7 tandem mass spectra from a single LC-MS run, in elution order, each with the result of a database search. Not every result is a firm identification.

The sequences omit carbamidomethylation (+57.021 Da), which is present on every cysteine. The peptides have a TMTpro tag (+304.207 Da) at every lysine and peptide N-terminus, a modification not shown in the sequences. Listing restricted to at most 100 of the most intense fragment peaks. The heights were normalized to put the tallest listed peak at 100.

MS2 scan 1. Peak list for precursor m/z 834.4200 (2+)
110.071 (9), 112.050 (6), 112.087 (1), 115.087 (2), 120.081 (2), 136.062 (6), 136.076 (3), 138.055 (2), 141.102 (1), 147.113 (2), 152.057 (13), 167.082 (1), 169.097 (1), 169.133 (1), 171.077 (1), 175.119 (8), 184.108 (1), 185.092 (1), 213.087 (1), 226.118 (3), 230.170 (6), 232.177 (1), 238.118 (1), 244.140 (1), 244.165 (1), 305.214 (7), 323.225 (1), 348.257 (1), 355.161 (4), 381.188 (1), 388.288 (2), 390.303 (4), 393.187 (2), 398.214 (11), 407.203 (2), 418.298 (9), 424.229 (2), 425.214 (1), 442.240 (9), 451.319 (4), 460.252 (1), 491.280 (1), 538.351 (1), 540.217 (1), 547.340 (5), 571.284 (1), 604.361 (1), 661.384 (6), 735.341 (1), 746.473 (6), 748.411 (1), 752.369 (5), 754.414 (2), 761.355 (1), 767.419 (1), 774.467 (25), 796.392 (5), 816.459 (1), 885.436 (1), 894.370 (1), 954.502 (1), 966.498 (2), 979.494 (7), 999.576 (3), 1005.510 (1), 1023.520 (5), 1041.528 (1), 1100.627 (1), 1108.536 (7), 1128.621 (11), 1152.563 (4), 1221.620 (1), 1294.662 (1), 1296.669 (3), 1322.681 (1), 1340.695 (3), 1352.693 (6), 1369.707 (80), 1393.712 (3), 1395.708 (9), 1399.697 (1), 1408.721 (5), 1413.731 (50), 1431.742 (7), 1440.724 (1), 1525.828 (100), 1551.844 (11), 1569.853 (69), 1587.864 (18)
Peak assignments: y1 +R (175.12), y4 +PTS[+79.9663] (540.22), y7 +PQE (894.37), b1 +L (418.30), b2 +E (547.34), b3 +G (604.36), b4 +G (661.38), b5 +L (774.47), b7 +PQ (999.58), b8 +E (1128.62), y2-98 (244.14), y4-98 (442.24), y5-98 (571.28), y7-98 (796.39), y9-98 (966.50), y10-98 (1023.52), y11-98 (1152.56), a1 (390.30), a5 (746.47), a8 (1100.63), immonium R-17 (112.09), whole tag (305.21)
Top hit: LEGGLPQEPTS[+79.9663]R
Reliability: 0.90
Runners-up: LEGGLPQEPT[+79.9663]SR - 0.10
Chemical formula: C62[13C]7H116N17[15N]2O26P | Residues the ladder does not order: P6-Q7, P9-S11

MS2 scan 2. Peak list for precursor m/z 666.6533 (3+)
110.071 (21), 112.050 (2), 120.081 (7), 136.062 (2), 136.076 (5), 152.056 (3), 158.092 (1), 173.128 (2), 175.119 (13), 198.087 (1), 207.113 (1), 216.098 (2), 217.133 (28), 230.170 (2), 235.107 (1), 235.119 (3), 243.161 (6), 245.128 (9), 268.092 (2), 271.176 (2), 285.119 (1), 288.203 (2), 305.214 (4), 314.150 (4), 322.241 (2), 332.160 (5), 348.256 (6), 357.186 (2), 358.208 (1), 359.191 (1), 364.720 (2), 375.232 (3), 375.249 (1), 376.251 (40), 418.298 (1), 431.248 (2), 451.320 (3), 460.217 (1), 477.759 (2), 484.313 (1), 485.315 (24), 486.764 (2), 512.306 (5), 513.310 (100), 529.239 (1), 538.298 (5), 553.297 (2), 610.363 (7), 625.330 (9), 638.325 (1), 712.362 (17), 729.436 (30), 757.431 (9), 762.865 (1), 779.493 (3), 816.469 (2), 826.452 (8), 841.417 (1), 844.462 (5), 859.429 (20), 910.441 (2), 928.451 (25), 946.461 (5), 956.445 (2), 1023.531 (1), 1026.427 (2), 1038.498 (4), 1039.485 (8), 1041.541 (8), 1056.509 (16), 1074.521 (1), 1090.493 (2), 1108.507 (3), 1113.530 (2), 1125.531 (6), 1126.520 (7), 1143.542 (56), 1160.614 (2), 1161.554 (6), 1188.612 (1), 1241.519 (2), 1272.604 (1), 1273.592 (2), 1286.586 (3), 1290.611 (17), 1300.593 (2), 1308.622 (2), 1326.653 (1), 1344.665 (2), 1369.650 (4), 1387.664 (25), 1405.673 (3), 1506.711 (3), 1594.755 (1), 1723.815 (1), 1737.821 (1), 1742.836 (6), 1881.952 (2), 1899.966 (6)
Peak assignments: y1 +R (175.12), y2 +I (288.20), y3 +S (375.23), y4 +Y (538.30), y5 +S (625.33), y6 +S (712.36), y7 +F (859.43), y8 +S[+79.9663] (1026.43), y10 +SQ (1241.52), b1 +A (376.25), b2 +H (513.31), b3 +P (610.36), b4 +F (757.43), b5 +S (844.46), b6^2+ +Q (486.76), b8 +S[+79.9663]F (1286.59), y1-17 (158.09), y2-17 (271.18), y3-17 (358.21), y7-18 (841.42), y8-98 (928.45), y9-98 (1056.51), y10-98 (1143.54), y11-98 (1290.61), y12-98 (1387.66), y13-98^2+ (762.87), b5-18 (826.45), b6-18^2+ (477.76), b7-98 (1041.54), b8-98 (1188.61), b9-98^2+ (638.33), a1 (348.26), a2 (485.32), a4 (729.44), a5 (816.47), internal SQ-18 (198.09), internal FS-28 (207.11), internal SQ (216.10), internal PF-28 (217.13), internal FS (235.11), internal HP (235.12), internal PF (245.13), internal PFS-18 (314.15), internal PFS (332.16), internal PFSQ (460.22), immonium H (110.07), immonium F (120.08), immonium Y (136.08), whole tag (305.21)
Top hit: AHPFSQS[+79.9663]FSSYSIR
Reliability: 0.95
Chemical formula: C81[13C]7H130N21[15N]2O28P | Residues the ladder does not order: none

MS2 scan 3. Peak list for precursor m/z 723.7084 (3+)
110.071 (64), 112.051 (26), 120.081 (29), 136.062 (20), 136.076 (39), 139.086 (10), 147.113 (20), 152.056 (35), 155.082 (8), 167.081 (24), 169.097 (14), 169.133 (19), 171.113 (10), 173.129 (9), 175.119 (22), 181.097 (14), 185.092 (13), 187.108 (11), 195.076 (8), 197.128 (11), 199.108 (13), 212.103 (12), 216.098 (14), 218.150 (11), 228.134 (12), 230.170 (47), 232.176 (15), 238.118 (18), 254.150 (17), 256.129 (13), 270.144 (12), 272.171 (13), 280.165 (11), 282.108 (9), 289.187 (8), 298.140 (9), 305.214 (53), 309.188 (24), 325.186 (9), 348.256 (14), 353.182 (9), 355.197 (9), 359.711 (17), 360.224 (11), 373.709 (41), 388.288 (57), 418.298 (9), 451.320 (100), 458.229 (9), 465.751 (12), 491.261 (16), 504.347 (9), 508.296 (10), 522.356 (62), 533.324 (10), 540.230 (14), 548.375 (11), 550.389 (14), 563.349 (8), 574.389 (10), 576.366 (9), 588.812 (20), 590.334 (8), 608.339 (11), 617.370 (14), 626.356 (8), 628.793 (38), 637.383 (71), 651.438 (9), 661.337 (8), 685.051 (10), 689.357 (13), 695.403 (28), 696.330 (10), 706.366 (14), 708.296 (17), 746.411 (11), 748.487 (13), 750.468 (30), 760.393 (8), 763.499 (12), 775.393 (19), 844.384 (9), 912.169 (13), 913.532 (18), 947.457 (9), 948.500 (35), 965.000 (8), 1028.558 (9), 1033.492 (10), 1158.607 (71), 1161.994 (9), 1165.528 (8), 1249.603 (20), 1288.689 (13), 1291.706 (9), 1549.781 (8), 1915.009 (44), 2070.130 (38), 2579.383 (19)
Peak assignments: y1 +K (451.32), y2 +A (522.36), y3 +D (637.38), y4 +L (750.47), y5 +Y (913.53), y6 +D (1028.56), b4 (844.38), b8^2+ (628.79), y2-18 (504.35), b3-98 (617.37), b3-98^2+ (309.19), b4-98 (746.41), b4-98^2+ (373.71), b6-98^2+ (465.75), b8-98 (1158.61), b9-98^2+ (661.34), b11-98 (1549.78), b11-98^2+ (775.39), immonium Y (136.08), whole tag (305.21)
Top hit: RSS[+79.9663]EPSIDYLDAK
Reliability: 0.80
Runners-up: RS[+79.9663]SEPSIDYLDAK - 0.20

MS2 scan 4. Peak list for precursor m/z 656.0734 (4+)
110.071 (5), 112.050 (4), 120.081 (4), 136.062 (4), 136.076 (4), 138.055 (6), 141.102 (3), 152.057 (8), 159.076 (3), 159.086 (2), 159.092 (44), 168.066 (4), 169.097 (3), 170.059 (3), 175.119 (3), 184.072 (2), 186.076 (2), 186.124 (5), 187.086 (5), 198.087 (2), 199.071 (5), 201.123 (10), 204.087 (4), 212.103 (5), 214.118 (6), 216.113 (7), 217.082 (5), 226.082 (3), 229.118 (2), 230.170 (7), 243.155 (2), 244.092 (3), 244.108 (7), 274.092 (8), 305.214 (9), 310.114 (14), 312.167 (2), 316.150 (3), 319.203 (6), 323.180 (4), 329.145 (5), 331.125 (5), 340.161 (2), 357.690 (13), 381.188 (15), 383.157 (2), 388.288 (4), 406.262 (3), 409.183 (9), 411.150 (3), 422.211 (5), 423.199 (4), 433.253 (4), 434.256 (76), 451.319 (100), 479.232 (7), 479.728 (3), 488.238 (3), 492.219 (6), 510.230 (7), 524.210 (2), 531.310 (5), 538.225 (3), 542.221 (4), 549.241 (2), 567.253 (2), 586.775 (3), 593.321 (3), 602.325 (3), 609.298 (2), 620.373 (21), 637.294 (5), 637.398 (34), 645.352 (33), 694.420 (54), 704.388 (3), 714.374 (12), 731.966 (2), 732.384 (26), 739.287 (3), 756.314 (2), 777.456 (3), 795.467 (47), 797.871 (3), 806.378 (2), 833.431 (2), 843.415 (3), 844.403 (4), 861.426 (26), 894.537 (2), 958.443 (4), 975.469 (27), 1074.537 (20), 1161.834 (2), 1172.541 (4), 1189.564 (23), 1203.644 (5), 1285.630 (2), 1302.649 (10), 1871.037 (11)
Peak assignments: y1 +K (451.32), y2 +W (637.40), y2^2+ (319.20), y3 +G (694.42), y4 +T (795.47), y5 +V (894.54), b1 +E (434.26), b2 +P (531.31), b3 +N (645.35), b4 +S (732.38), b5 +E (861.43), b6 +N (975.47), b7 +V (1074.54), b8 +D (1189.56), b9 +I (1302.65), y2-17 (620.37), y4-18 (777.46), b4-18 (714.37), b5-18 (843.42), b5-17 (844.40), b6-17 (958.44), b8-17 (1172.54), b9-17 (1285.63), a1 (406.26), a4 (704.39), a5 (833.43), internal TG (159.08), internal NV-28 (186.12), internal SE-18 (199.07), internal IS (201.12), internal PN (212.10), internal NV (214.12), internal GW-28 (216.11), internal SE (217.08), internal EN-18 (226.08), internal DI (229.12), internal EN (244.09), internal GW (244.11), internal DIS (316.15), internal NVD (329.15), internal NSE (331.13), internal PNSEN (542.22), immonium W (159.09), whole tag (305.21)
Top hit: EPNSENVDISS[+79.9663]GGGVTGWK
Reliability: 0.55
Runners-up: EPNSENVDIS[+79.9663]SGGGVTGWK - 0.45

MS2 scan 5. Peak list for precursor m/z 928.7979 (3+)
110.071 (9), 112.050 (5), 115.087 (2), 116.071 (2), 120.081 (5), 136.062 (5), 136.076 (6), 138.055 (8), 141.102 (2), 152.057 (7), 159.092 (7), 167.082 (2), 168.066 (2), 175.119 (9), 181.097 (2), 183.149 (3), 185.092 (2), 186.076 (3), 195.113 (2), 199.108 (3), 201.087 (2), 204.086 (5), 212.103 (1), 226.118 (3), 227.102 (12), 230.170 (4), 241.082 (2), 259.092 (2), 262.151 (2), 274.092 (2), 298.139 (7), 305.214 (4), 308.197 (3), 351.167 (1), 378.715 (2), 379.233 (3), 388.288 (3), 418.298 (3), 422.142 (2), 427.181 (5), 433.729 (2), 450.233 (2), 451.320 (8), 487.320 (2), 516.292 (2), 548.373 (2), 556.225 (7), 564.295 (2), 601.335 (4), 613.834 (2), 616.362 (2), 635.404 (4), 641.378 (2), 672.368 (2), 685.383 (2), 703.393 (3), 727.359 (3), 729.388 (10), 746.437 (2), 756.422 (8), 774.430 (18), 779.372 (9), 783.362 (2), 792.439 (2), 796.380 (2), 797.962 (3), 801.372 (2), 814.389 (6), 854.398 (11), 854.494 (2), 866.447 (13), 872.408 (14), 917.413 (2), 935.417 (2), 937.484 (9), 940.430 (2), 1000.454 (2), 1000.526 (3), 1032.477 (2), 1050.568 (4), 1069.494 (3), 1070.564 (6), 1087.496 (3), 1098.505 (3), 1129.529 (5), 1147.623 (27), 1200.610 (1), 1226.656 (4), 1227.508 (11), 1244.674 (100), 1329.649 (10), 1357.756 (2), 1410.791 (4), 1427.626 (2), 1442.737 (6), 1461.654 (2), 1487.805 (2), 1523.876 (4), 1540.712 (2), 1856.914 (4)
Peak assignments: y1 +R (175.12), y5 (601.34), y6 +A (672.37), y7 +G (729.39), y8 +H (866.45), y8^2+ (433.73), y9 +A (937.48), y10 +I (1050.57), y11 +P (1147.62), y12 +P (1244.67), y13 +L (1357.76), b1 +I (418.30), b4 +S[+79.9663]ES (801.37), b5 +A (872.41), b7 +PE (1098.51), b10 +AEE (1427.63), b11 +L (1540.71), y12-18 (1226.66), y12-18^2+ (613.83), b2-98 (487.32), b3-98 (616.36), b4-98 (703.39), b4-18 (783.36), b5-98 (774.43), b5-18 (854.40), b7-98 (1000.53), b9-98 (1200.61), b10-98 (1329.65), b11-98 (1442.74), internal PP (195.11), internal PE-28 (199.11), internal EA (201.09), internal GAP (226.12), internal PE (227.10), internal EE-18 (241.08), internal EE (259.09), internal APE (298.14), internal LPP (308.20), internal PPIA (379.23), internal PEAE (427.18), internal PPIAH (516.29), internal PEAEE (556.23), immonium H (110.07), whole tag (305.21)
Top hit: IS[+79.9663]ESAPEAEELPPIAHGAPITDR
Reliability: 0.98
Chemical formula: C112[13C]7H192N29[15N]2O43P | Residues the ladder does not order: S2-S4, P6-E7, A8-E10, P19-D22

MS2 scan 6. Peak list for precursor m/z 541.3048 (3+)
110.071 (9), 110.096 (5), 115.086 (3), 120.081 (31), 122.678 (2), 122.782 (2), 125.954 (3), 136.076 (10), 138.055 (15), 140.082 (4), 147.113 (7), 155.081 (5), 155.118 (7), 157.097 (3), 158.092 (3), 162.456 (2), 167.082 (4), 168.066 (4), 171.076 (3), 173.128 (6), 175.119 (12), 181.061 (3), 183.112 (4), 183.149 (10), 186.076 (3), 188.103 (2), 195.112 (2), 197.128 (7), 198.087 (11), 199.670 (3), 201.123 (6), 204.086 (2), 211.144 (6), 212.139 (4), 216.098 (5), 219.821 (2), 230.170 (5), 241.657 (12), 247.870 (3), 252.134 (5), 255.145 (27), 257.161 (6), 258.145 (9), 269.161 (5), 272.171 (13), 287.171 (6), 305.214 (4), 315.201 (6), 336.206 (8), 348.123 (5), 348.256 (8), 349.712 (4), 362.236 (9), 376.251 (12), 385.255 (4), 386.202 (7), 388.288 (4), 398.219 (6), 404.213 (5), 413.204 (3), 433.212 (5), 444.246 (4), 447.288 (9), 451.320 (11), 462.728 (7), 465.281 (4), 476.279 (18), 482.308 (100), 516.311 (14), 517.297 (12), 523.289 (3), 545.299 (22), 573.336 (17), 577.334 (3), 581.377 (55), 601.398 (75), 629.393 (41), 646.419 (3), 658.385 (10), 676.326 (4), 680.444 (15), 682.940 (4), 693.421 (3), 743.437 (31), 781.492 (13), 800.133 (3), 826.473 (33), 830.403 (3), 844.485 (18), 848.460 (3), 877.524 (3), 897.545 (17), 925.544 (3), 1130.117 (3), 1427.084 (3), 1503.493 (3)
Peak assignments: y1 +R (175.12), y2 +P (272.17), y3 +L (385.26), y4 +P (482.31), y4^2+ (241.66), y5 +V (581.38), y6 +V (680.44), y7 +T (781.49), b1 +A (376.25), b2 +A (447.29), y1-17 (158.09), y2-17 (255.15), y4-17 (465.28), y8-18 (877.52), b3-98 (516.31), b4-98 (629.39), b5-98 (743.44), b6-98 (844.49), a1 (348.26), internal TV-28 (173.13), internal TV-18 (183.11), internal PL-28 (183.15), internal NT-28 (188.10), internal VP (197.13), internal NT-18 (198.09), internal TV (201.12), internal PL (211.14), internal NT (216.10), whole tag (305.21)
Top hit: AAS[+79.9663]LNTVVPLPR
Reliability: 0.99
Chemical formula: C63[13C]7H122N17[15N]2O22P | Residues the ladder does not order: S3-N5

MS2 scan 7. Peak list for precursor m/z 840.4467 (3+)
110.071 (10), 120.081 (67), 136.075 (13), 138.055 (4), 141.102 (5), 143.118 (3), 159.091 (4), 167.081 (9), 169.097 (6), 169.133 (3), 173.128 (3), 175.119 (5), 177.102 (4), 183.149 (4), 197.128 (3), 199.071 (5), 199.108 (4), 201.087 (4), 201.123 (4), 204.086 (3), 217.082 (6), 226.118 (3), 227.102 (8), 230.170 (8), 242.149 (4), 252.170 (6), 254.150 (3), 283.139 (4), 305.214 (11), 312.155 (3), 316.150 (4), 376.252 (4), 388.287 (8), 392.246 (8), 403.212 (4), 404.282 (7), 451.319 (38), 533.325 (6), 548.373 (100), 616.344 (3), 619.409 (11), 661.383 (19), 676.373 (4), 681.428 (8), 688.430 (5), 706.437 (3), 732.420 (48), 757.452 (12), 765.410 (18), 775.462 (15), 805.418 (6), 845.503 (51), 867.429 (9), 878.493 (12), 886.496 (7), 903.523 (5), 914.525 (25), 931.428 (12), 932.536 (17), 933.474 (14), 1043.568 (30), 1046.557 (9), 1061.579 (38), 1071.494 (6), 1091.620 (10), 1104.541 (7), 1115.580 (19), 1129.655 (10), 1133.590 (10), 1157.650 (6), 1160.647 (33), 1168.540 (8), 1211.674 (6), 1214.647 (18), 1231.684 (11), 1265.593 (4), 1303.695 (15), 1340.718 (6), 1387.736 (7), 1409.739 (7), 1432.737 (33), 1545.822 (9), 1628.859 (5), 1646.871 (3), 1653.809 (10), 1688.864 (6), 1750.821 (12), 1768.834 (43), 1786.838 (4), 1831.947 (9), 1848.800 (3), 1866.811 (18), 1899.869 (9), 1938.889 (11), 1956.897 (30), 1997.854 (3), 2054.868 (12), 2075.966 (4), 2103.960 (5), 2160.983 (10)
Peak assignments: y1 +K (451.32), y2 +P (548.37), y3 +A (619.41), y4 +S (706.44), b1 +V (404.28), b2 +E (533.33), b3 +Q (661.38), b4 +A (732.42), b5 +L (845.50), b6 +S (932.54), b7 +E (1061.58), b8 +V (1160.65), b9 +A (1231.68), y4-18 (688.43), y5-98 (775.46), y6-98 (903.52), b6-18 (914.53), b7-18 (1043.57), b9-17 (1214.65), b11-18 (1387.74), internal AP-28 (141.10), internal AP (169.10), internal LS-28 (173.13), internal SE-18 (199.07), internal LS (201.12), internal SE (217.08), internal LQ (242.15), internal SEV (316.15), whole tag (305.21)
Top hit: VEQALSEVASSLQS[+79.9663]SAPK
Reliability: 0.65
Runners-up: VEQALSEVASSLQSS[+79.9663]APK - 0.30

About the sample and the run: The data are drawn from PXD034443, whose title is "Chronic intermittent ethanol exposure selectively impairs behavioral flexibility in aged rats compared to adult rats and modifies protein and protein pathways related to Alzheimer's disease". Sample: Rattus norvegicus. Hippocampus homogenized in 8 M urea/HEPES by sonication, reduced with TCEP, alkylated with iodoacetamide, trypsin digested; TMTpro labelled, fractionated, phosphopeptides enriched for phospho runs; analysed on Q Exactive HF. Digested with trypsin. Data acquired on Q Exactive HF.